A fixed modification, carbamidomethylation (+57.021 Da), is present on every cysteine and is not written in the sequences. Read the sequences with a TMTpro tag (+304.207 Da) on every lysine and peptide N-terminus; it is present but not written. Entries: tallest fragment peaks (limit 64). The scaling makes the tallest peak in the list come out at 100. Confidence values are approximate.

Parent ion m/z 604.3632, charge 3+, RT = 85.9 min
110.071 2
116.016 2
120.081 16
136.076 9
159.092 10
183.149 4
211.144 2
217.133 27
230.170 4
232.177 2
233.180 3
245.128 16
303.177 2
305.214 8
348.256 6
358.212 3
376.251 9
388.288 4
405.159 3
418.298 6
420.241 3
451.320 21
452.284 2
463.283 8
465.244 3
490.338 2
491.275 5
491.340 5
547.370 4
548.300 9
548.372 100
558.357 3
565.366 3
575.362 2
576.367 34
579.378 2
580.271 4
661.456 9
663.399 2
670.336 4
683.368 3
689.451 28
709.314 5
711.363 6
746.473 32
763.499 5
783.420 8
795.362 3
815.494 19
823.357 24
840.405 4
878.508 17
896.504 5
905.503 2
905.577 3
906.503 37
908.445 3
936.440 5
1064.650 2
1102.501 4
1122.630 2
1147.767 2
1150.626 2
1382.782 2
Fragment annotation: {"451.320": "y1", "548.372": "y2", "661.456": "y3", "905.577": "y5", "1122.630": "y7", "376.251": "b1", "463.283": "b2", "576.367": "b3", "689.451": "b4", "746.473": "b5", "906.503": "b6", "1150.626": "b8", "558.357": "b3-18", "348.256": "a1", "878.508": "a6", "183.149": "LP-28 internal", "211.144": "LP internal", "217.133": "PF-28 internal", "245.128": "PF internal", "358.212": "PFL internal", "405.159": "CPF internal", "120.081": "immonium F", "305.214": "cleaved tag"}
Plausible peptides:
1. ASLLGCPFLPK | 99%
PTMs: only the fixed ones; Calculated monoisotopic mass: 1810.0672 Da; Error: +0.3 ppm; Share of listed intensity explained: 67%; Bonds covered: 9 of 10; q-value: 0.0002; Protein match: Prickle-like protein 1 (Prickle1, Q71QF9); Protein's organism: Rattus norvegicus; Measured neutral mass: 1810.068 Da; Stretches of unproven order: P7-F8

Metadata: This sample is of Rattus norvegicus origin. Sample conditions: material: hippocampus; time: aged (70 weeks old at start); tmt mix: ethanol gavage and water gavage rats; fraction: 24. Protein cleavage by trypsin. MS used: Q Exactive HF.